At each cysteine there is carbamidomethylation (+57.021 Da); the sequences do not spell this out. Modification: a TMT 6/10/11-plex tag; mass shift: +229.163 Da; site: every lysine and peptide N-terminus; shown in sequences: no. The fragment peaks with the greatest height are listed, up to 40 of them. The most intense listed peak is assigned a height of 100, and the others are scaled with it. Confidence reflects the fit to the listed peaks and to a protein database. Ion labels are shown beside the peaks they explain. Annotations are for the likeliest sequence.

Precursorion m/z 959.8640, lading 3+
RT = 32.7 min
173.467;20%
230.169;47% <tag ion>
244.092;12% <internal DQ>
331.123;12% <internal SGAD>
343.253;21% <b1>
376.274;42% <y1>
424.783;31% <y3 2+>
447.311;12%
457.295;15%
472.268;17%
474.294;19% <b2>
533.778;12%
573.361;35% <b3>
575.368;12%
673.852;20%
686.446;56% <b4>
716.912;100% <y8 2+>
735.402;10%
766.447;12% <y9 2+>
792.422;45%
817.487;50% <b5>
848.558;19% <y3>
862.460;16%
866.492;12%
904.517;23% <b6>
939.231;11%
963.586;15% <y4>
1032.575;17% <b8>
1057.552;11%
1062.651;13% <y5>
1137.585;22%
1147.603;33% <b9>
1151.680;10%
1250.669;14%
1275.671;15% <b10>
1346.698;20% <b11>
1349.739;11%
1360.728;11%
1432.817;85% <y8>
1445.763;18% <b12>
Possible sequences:
  LMVLMSGADQAVPSWVDKDK [secure, 99%]
PTMs: only the fixed ones | Elemental formula: C120[13C]12H216N27[15N]3O36S2 | Monoisotopic mass: 2876.5749 Da | Precursor error: -1.6 ppm | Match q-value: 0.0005 | Neutral mass: 2876.570 Da | Order taken from the database: G7-A8, P13-W15, K18-D19

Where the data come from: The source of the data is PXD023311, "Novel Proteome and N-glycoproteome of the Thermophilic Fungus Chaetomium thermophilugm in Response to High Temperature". The sample was taken from Thermochaetoides thermophila. Sample conditions: strain: CGMCC 3.17990; material: mycelium; medium: CCM medium; time: 3 days growth; temperature: 30, 50 and 55 °C mixed in one TMT set; fraction: 16. Enzyme: trypsin. The instrument in this experiment was Q Exactive Plus; ions were fragmented by HCD.